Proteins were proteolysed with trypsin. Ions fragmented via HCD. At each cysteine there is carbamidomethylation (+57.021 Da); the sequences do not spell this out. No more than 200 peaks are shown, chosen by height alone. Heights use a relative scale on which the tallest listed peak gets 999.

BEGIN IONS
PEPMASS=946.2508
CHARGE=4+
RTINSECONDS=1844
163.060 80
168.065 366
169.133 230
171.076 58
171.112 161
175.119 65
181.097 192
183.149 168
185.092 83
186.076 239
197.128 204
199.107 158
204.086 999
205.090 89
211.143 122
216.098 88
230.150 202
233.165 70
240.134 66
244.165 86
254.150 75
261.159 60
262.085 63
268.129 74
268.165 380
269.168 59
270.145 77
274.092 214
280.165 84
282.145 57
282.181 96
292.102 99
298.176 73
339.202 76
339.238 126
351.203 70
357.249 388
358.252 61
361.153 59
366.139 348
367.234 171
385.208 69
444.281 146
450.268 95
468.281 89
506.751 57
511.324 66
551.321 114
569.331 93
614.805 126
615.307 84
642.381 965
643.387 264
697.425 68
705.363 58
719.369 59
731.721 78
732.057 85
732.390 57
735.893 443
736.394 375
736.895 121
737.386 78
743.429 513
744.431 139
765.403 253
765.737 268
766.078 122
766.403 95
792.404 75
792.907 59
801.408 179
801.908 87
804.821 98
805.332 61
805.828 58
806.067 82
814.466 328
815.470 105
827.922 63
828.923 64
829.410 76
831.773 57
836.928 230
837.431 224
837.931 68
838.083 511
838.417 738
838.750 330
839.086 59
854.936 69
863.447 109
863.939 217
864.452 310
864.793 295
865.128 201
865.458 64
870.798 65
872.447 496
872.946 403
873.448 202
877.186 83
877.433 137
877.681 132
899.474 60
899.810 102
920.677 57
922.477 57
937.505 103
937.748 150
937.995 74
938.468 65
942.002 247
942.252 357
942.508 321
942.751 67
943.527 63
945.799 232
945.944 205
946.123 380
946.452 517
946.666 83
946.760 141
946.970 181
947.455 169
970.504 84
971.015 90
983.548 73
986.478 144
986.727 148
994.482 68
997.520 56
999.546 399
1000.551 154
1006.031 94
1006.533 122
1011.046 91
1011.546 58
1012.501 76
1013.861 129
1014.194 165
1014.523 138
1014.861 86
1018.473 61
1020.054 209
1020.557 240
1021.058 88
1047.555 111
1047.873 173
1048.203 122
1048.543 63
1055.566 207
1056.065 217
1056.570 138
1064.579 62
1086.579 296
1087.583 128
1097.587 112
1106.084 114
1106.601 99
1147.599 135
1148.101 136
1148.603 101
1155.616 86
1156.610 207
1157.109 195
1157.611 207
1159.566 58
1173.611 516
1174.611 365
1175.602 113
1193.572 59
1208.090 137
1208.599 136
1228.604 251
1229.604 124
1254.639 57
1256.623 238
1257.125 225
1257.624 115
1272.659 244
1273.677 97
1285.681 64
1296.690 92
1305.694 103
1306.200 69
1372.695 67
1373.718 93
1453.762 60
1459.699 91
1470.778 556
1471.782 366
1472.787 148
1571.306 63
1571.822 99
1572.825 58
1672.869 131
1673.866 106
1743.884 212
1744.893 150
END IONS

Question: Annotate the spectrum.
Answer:
642.38 → y6+
1470.78 → y15+
1173.61 → y12+
743.43 → y7+
872.45 → b18++
735.89 → y15++
872.95 → b18++ 13C
999.55 → y10+
357.25 → y3+
268.17 → internal-APV
736.39 → y15++ 13C
1471.78 → y15+ 13C
1174.61 → y12+ 13C
942.25 → parent-NH3++++ 13C
814.47 → y8+
942.51 → parent-NH3++++ 13C2
1086.58 → y11+
643.39 → y6+ 13C
942.00 → parent-NH3++++
1020.56 → y21++ 13C
169.13 → internal-PV-CO
836.93 → b17++
837.43 → b17++ 13C
1056.07 → b22++ 13C
863.94 → b18-NH3++
1743.88 → b18+
1020.05 → y21++
1055.57 → b22++
1156.61 → b24++
1157.61 → b24++ 13C2
197.13 → internal-PV
873.45 → b18++ 13C2
230.15 → b2+
1157.11 → b24++ 13C
181.10 → internal-TP-H2O
801.41 → b16++
367.23 → internal-PVAV
183.15 → internal-PL-CO
171.11 → internal-VA
199.11 → internal-TP
1000.55 → y10+ 13C
1744.89 → b18+ 13C
1472.79 → y15+ 13C2
444.28 → y4+
744.43 → y7+ 13C
1056.57 → b22++ 13C2
1148.10 → b24-H2O++ 13C
1147.60 → b24-H2O++
1087.58 → y11+ 13C
339.24 → y3-H2O+
1006.53 → b21++ 13C
211.14 → internal-PL
736.90 → y15++ 13C2
1106.08 → b23++
1097.59 → b11+
863.45 → b18-H2O++
815.47 → y8+ 13C
1148.60 → b24-H2O++ 13C2
282.18 → internal-PLA
1006.03 → b21++
569.33 → internal-PLASVT
1373.72 → y14+
1011.05 → y21-H2O++
971.02 → b20++ 13C
468.28 → internal-PLASV
216.10 → internal-TN
1021.06 → y21++ 13C2
801.91 → b16++ 13C
970.50 → b20++
280.17 → internal-PTV-H2O
185.09 → internal-SP
737.39 → b15++
270.15 → internal-ATP
339.20 → internal-AAPV
792.40 → b16-H2O++
298.18 → internal-PTV
983.55 → b10+
385.21 → internal-PTVS
697.43 → b7+
837.93 → b17++ 13C2
942.75 → parent-NH3++++ 13C3
1372.70 → b14+
511.32 → b5+
240.13 → internal-AAP
1285.68 → b13+
827.92 → b17-H2O++
358.25 → y3+ 13C
1453.76 → y15-NH3+
269.17 → internal-APV 13C
792.91 → b16-H2O++ 13C
1011.55 → y21-H2O++ 13C
997.52 → b21-NH3++

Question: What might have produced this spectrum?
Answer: TKPLASVTNANTSSTQAAPVAVTTPTVSSGQATPTSPIK
Confidence: near certain